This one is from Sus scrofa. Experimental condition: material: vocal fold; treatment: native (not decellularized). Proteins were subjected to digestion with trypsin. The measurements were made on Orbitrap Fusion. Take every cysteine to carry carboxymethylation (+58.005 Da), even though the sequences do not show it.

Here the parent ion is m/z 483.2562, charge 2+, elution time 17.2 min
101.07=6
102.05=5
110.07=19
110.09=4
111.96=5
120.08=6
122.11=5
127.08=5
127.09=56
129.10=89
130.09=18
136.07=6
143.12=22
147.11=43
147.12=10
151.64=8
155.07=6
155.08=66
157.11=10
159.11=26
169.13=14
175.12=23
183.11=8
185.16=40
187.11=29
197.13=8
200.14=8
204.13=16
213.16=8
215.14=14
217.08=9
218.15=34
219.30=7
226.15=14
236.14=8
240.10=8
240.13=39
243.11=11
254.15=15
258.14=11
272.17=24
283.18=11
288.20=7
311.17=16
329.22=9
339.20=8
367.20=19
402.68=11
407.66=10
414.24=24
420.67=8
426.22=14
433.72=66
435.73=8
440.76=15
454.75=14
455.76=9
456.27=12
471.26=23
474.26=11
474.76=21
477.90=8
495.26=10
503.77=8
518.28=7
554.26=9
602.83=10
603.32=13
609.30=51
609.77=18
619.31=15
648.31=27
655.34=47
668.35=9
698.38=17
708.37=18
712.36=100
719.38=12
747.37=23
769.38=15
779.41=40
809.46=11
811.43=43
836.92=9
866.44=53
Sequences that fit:
1) VSAVNQYGK (confidence 99%)
Modified residues: none
Explained intensity: 34%
Bonds covered: 8 of 8
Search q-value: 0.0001
Observed mass: 964.498 Da
Order not fixed by the main ion series: none
Peak identities: y1 at 147.11; y2 at 204.13; y3 at 367.20; y4 at 495.26; y5 at 609.30; y6 at 708.37; y7 at 779.41; y8 at 866.44; y8(2+) at 433.72; b2 at 187.11; b3 at 258.14; b5 at 471.26; y1-H2O at 129.10; y1-NH3 at 130.09; b3-H2O at 240.13; b4-H2O at 339.20; a2 at 159.11; imm. Q at 101.07; imm. Y at 136.07